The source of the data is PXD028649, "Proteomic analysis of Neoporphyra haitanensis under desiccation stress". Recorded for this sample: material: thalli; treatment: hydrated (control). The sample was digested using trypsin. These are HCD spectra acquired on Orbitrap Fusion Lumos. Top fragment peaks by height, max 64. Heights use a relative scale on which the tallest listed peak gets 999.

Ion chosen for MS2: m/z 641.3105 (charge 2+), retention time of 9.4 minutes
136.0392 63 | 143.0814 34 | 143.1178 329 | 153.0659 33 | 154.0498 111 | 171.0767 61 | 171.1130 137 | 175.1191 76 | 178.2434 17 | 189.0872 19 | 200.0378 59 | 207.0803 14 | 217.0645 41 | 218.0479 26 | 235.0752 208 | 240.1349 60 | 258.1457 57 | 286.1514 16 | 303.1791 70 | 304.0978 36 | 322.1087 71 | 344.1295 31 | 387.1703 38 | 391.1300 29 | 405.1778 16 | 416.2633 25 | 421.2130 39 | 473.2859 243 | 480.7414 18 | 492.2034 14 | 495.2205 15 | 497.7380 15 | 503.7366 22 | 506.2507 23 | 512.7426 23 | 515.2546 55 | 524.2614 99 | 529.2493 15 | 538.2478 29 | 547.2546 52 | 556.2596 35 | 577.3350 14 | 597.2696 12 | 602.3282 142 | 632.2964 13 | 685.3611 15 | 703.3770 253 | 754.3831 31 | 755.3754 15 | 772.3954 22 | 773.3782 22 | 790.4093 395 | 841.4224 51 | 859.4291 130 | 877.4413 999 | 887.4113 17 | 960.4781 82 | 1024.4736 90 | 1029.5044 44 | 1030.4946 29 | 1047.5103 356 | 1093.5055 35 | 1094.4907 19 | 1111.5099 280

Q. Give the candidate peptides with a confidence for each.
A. AVSM[+15.9949]SSTEGLQR
ID confidence: 99%
Alternative assignments: n/a

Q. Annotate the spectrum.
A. a(2) = 143.1178, int ST-H2O = 171.0767, b(2) = 171.1130, y(1) = 175.1191, int ST = 189.0872, int SM[+15.9949]-CO = 207.0803, int SM[+15.9949]-H2O = 217.0645, int SM[+15.9949] = 235.0752, b(3)-H2O = 240.1349, b(3) = 258.1457, y(2)-NH3 = 286.1514, y(2) = 303.1791, int SM[+15.9949]S-H2O = 304.0978, int SM[+15.9949]S = 322.1087, b(4)-H2O = 387.1703, b(4) = 405.1778, y(3) = 416.2633, y(4) = 473.2859, y(9)-CH4SO(2+) = 480.7414, y(9)-H2O(2+) = 503.7366, y(9)(2+) = 512.7426, y(10)-CH4SO(2+) = 524.2614, y(10)-H2O(2+) = 547.2546, y(10)(2+) = 556.2596, y(5) = 602.3282, y(6)-H2O = 685.3611, y(6) = 703.3770, y(7)-H2O = 772.3954, y(7)-NH3 = 773.3782, y(7) = 790.4093, y(8)-H2O = 859.4291, y(8) = 877.4413, y(9)-CH4SO = 960.4781, y(9) = 1024.4736, y(10)-CH4SO = 1047.5103, y(10)-H2O = 1093.5055, y(10)-NH3 = 1094.4907, y(10) = 1111.5099

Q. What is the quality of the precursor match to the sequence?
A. The theoretical value, m/z 641.3088, yields a relative error of +2.6 ppm.

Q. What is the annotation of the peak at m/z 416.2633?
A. m/z 416.2633 = y(3); the last 3 residues (LQR), charge 1+.

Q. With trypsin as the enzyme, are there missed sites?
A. Missed sites: 0.